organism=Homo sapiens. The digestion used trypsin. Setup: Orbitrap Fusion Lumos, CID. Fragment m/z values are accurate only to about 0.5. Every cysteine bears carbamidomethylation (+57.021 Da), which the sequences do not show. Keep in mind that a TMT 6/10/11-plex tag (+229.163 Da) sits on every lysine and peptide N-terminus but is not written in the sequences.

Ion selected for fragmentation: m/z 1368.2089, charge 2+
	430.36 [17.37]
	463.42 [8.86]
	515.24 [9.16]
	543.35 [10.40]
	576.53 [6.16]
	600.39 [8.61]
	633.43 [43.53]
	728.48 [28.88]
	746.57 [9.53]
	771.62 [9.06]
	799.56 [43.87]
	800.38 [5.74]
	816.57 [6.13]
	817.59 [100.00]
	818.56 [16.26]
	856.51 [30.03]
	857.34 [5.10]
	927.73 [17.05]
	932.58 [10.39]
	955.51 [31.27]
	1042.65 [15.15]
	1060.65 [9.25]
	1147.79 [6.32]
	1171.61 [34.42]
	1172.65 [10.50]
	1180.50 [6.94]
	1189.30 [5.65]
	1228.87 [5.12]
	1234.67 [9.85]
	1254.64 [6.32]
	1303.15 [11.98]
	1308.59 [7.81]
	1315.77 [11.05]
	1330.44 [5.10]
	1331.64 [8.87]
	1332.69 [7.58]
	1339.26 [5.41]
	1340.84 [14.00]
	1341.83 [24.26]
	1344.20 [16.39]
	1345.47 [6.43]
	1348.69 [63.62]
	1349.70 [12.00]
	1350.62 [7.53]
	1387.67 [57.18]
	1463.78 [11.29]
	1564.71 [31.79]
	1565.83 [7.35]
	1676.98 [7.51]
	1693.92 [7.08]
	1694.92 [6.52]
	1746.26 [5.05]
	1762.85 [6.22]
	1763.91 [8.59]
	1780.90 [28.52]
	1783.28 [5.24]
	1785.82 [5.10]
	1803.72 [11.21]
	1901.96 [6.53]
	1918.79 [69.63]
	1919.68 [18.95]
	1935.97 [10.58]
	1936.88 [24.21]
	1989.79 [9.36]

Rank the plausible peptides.
EALGQAGVSETDNSSQDALGLSK
Confidence: 0.99

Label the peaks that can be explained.
430.36: b2
463.42: y2
515.24: a3
543.35: b3
576.53: y3
600.39: b4
633.43: y4
728.48: b5
746.57: y5
771.62: a6
799.56: b6
800.38: b6 iso1
817.59: y6
818.56: y6 iso1
856.51: b7
857.34: b7 iso1
927.73: a8
932.58: y7
955.51: b8
1042.65: b9
1060.65: y8
1147.79: y9
1171.61: b10
1172.65: b10 iso1
1189.30: y22²⁺
1234.67: y10
1254.64: b11-H2O
1331.64: y11-NH3
1332.69: y11-NH3 iso1
1348.69: y11
1349.70: y11 iso1
1387.67: b12
1463.78: y12
1564.71: y13
1565.83: y13 iso1
1676.98: y14-NH3
1693.92: y14
1694.92: y14 iso1
1762.85: y15-H2O
1763.91: y15-NH3
1780.90: y15
1785.82: b16-H2O
1803.72: b16
1901.96: b17-NH3
1918.79: b17
1919.68: b17 iso1
1936.88: y17
1989.79: b18